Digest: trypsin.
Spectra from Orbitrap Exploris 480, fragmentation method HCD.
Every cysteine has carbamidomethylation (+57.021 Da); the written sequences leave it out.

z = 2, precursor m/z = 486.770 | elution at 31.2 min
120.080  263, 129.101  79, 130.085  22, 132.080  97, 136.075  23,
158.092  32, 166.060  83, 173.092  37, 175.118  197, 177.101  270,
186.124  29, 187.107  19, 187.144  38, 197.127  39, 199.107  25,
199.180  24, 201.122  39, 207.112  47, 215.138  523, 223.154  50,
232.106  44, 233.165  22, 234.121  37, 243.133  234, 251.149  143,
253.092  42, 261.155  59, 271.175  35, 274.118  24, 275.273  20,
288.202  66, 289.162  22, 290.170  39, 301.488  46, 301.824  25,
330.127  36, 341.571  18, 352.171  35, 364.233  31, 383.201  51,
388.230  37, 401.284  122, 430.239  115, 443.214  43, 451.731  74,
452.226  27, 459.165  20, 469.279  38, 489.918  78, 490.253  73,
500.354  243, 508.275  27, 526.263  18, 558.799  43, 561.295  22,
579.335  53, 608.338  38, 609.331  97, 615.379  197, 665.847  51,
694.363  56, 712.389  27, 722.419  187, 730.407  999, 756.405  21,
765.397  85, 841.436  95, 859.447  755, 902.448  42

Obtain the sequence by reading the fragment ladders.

Precursor m/z = 486.770, charge = 2+, neutral mass = 971.525 Da.

y series, read from the C-terminus, beginning at water plus a proton (19.018):
y1 175.118: +156.100 = R
y2 288.202: +113.084 = L/I
y3 401.284: +113.082 = L/I
y4 500.354: +99.070 = V
y5 615.379: +115.025 = D
y6 730.407: +115.028 = D
y7 859.447: +129.040 = E
Remaining mass between the last y ion and MH+: 113.09 = L/I

IEDDVIIR, calculated mass 971.529 Da, is the peptide that was matched. The ladders do not distinguish L from I.

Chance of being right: 0.99
Fragment matches: y1 +R (175.118) | y2 +I (288.202) | y3 +I (401.284) | y4 +V (500.354) | y5 +D (615.379) | y6 +D (730.407) | y7 +E (859.447) | b2 +IE (243.133) | y1-NH3 (158.092) | y2-NH3 (271.175) | y6-H2O (712.389) | y7-H2O (841.436) | a2 (215.138) | internal DDV (330.127) | internal DDVI (443.214)